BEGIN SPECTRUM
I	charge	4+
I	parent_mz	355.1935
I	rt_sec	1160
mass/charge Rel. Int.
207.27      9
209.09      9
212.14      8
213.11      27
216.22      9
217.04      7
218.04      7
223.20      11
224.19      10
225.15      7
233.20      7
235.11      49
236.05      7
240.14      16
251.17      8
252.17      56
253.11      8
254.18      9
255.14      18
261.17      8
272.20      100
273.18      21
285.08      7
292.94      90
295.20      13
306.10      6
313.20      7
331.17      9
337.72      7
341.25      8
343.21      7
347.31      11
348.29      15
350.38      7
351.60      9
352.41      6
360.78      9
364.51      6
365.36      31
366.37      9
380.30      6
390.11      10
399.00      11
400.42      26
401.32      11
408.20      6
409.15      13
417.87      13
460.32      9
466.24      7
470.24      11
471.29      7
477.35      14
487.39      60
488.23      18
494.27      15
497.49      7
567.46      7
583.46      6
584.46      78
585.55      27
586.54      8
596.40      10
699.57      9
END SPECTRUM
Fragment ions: 272.20 [y2 +PR]; 400.42 [y3 +K]; 487.39 [y4 +S]; 584.46 [y5 +P]; 292.94 [y5^2]; 699.57 [y6 +D]; 350.38 [y6^2]; 399.00 [y7^2 +P]; 252.17 [b2 +NH]; 365.36 [b3 +L]; 494.27 [b4 +E]; 417.87 [b7^2 +KPD]; 347.31 [b3-18]; 348.29 [b3-17]; 366.37 [b3 13C]; 488.23 [y4 13C]; 585.55 [y5 13C]
Match: NHLEKPDPSKPR (99%)
Mods: none
Chemical formula: C61H100N20O19
Theoretical neutral mass: 1416.7474 Da
Share of listed intensity explained: 55%
Backbone bonds with an ion: 9 of 11
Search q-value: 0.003
Order not fixed by the main ion series: N1-H2, P11-R12

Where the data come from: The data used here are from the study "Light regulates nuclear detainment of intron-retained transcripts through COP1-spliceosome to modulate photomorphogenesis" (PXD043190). Sample from Arabidopsis thaliana. Proteolytic enzyme: trypsin. The mass spectrometer used was Orbitrap Fusion, with HCD as the fragmentation method. Expect fragment mass errors of up to 0.5 m/z.